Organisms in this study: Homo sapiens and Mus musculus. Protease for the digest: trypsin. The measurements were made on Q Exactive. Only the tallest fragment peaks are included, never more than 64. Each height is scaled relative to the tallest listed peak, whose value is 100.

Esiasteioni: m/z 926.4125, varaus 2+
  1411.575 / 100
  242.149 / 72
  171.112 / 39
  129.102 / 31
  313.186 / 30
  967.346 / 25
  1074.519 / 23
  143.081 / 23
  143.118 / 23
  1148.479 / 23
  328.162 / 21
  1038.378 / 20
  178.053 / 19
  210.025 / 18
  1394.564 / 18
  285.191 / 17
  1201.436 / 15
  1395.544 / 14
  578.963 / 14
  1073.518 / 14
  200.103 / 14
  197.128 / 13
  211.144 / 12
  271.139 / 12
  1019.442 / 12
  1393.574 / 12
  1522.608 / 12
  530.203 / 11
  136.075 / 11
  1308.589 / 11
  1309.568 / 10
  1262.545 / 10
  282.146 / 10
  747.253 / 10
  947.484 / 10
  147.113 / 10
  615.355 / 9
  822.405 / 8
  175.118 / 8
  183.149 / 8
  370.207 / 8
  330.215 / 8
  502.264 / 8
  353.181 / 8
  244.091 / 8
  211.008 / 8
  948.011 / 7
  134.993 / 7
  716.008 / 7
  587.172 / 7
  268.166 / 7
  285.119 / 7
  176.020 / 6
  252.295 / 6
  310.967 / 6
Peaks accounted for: 530.203 -> y4; 747.253 -> y6 +CN; 967.346 -> y8 +GY; 1038.378 -> y9 +A; 1201.436 -> y10 +Y; 1411.575 -> y12 +PL; 171.112 -> b2 +GI; 242.149 -> b3 +A; 313.186 -> b4 +A; 1393.574 -> y12-H2O; 1522.608 -> y13-NH3; 143.118 -> a2; 285.191 -> a4; 143.081 -> internal AA; 183.149 -> internal PL-CO; 200.103 -> internal AQ; 211.144 -> internal PL; 244.091 -> internal EN; 271.139 -> internal AAQ; 502.264 -> internal QPLY; 136.075 -> immonium Y
Call: GIAAQPLYAGYCNHENM, secure
Modified residues: none
Error: +1.3 ppm
Matched intensity: 55%
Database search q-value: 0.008
Source protein: Beta-hexosaminidase subunit beta (HEXB, P07686)
Species: Homo sapiens
Order not shown by the fragments: G1-I2, P6-L7, G10-Y11, C12-N13, H14-M17